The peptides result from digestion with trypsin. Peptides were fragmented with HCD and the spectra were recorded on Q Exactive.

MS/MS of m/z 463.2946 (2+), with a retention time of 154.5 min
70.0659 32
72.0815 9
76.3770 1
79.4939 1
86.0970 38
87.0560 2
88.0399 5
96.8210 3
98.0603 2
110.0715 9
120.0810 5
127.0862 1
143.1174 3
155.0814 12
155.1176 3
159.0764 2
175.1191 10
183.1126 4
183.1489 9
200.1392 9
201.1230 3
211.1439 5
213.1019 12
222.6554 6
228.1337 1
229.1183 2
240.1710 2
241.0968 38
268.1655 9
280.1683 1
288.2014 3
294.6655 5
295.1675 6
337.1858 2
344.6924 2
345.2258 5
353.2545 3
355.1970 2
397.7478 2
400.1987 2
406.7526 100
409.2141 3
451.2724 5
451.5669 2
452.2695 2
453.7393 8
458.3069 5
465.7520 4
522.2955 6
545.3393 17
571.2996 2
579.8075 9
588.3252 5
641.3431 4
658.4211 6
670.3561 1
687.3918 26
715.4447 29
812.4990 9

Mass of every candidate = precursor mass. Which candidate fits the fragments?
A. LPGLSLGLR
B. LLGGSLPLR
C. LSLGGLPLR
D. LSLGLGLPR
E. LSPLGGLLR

Candidate A, LPGLSLGLR.

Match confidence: 0.99
Fragment assignments:
406.75: y8(2+)
86.10: imm. L/I
70.07: imm. P
715.44: y7
545.34: y5
155.08: internal PG
175.12: y1
183.15: a2
812.50: y8
268.17: b3
658.42: y6
211.14: b2
345.23: y3
458.31: y4
183.11: internal LS-H2O
201.12: internal LS
288.20: y2
397.75: y8-H2O(2+)
240.17: a3
355.20: internal PGLS
127.09: internal PG-CO